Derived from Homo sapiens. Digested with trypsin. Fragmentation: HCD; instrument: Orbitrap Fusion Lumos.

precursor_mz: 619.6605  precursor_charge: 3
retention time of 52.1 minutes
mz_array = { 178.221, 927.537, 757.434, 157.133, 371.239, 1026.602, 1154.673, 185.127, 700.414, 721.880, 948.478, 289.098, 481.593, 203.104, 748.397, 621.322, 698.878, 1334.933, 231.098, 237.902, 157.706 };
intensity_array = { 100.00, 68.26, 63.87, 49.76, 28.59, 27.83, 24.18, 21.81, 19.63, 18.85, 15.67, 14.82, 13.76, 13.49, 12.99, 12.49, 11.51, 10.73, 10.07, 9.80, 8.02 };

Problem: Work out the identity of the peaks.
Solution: y3 +PVR at 371.239, y5 +SK[+114.0429] at 700.414, y6 +G at 757.434, y8 +GL at 927.537, y9 +V at 1026.602, y11 +GA at 1154.673, y13^2+ +C[+57.0215]Q at 721.880, b2 +AL at 185.127, a2 at 157.133, int. TE-CO at 203.104, int. TE at 231.098, int. C[+57.0215]Q at 289.098

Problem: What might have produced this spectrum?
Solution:
- ALTEC[+57.0215]QGAVGLGSK[+114.0429]PVR: 0.99